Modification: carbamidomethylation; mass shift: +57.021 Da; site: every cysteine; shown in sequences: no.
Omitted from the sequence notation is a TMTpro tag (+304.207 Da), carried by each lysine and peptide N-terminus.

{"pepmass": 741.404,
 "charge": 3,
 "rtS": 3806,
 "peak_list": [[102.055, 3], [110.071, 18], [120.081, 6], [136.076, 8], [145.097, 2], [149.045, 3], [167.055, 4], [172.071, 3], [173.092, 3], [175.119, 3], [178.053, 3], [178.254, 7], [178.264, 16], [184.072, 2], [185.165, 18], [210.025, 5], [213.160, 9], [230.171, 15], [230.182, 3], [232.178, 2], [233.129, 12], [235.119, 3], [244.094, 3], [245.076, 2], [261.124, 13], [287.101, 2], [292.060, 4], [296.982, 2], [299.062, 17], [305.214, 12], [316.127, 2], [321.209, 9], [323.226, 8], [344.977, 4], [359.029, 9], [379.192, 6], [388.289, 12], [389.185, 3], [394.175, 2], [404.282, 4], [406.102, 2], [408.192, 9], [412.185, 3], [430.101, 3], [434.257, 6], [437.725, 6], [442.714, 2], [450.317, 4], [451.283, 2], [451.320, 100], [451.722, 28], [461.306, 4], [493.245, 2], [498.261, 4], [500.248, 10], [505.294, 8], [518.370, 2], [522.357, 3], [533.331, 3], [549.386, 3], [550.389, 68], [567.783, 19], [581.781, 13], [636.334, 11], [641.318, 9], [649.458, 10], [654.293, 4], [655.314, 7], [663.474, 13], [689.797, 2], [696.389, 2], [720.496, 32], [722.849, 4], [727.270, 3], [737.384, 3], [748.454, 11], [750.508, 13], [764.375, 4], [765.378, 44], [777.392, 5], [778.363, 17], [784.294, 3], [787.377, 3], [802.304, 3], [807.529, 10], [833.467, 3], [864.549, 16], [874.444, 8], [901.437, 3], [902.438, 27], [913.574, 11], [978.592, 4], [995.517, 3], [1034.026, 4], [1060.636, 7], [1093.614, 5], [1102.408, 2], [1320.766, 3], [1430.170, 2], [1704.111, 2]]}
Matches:
1) EAMEHPYFYTVVK: high, 90%
Modifications: only the fixed ones
Share of listed intensity explained: 56%
Bonds covered: 12 of 12
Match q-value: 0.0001
Source protein: Casein kinase II subunit alpha (Csnk2a1, Q60737)
Location: 317-329
Observed mass: 2221.190 Da
Residues the ladder does not order: none
What each peak is: 102.055 (immonium E); 110.071 (immonium H); 120.081 (immonium F); 136.076 (immonium Y); 233.129 (internal PY-CO); 235.119 (internal HP); 261.124 (internal PY); 305.214 (tag ion); 394.175 (internal FYT-H2O); 408.192 (internal PYF); 412.185 (internal FYT); 434.257 (b(1)); 442.714 (b(5)-H2O++); 451.320 (y(1)); 451.722 (b(5)++); 500.248 (b(6)++); 505.294 (b(2)); 550.389 (y(2)); 581.781 (b(7)++); 636.334 (b(3)); 649.458 (y(3)); 655.314 (b(8)++); 737.384 (a(4)); 750.508 (y(4)); 765.378 (b(4)); 778.363 (b(10)-H2O++); 787.377 (b(10)++); 874.444 (a(5)); 902.438 (b(5)); 913.574 (y(5)); 1060.636 (y(6)); 1320.766 (y(8))

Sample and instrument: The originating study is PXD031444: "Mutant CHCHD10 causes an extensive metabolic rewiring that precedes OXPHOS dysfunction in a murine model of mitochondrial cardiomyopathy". In terms of species, the sample is from Mus musculus. Sample conditions: material: heart. Digested with trypsin. Data were collected with HCD fragmentation on Orbitrap Fusion Lumos.